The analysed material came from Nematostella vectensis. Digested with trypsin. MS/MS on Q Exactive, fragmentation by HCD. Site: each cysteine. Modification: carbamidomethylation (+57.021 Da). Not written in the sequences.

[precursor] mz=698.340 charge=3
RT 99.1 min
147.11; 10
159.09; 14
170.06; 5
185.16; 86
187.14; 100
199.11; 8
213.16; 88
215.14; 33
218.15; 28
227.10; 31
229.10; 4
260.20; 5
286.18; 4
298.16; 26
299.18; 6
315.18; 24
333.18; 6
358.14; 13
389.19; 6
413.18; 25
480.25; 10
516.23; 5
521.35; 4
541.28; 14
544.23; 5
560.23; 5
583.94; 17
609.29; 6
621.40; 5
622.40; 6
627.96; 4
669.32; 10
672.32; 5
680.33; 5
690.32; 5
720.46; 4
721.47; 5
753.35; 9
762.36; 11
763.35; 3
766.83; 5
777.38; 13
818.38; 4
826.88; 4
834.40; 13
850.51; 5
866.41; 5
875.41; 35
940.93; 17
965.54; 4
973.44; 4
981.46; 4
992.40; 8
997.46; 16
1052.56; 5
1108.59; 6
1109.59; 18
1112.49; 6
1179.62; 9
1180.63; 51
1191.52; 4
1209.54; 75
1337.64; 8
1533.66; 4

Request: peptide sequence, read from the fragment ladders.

For the precursor at m/z 698.340 in charge state 3+, the neutral mass is 2091.998 Da.

y ladder as read from the C-terminus, with water plus a proton (19.018) as the base:
y1 147.11: +128.09 = K
y2 218.15: +71.04 = A
y3 333.18: +115.03 = D
y4 480.25: +147.07 = F
y5 609.29: +129.04 = E
y6 680.33: +71.04 = A
y7 777.38: +97.05 = P
y8 834.40: +57.02 = G
y9 997.46: +163.06 = Y
y10 1112.49: +115.03 = D
y11 1209.54: +97.05 = P
y12 1337.64: +128.10 = K
Remaining mass between the last y ion and MH+: 755.37 = an unassigned stretch

These steps get as far as [gap 755.37]KPDYGPAEFDAK, leaving the gaps open.

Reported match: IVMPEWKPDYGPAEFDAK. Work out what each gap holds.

IVMPEW weighs 755.368, for the gap of 755.37.
Whole peptide: calculated 2091.998 Da, measured 2091.998.

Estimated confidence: 99%
Explained peaks:
ion	m/z
y1	147.11
y2	218.15
y3	333.18
y4	480.25
y5	609.29
y6	680.33
y7	777.38
y7(2+)	389.19
y8	834.40
y9	997.46
y10	1112.49
y11	1209.54
y12	1337.64
y12(2+)	669.32
y13(2+)	762.36
y14(2+)	826.88
y15(2+)	875.41
y15(3+)	583.94
y16(2+)	940.93
b2	213.16
y11-18	1191.52
y13-18(2+)	753.35
y15-18(2+)	866.41
y17-18(2+)	981.46
a2	185.16
int PE-28	199.11
int PE	227.10
int MP	229.10
int WK	315.18
int MPE	358.14
int PEW	413.18
int PEWK	541.28
int MPEW	544.23
int PAEFD	560.23
immonium W	159.09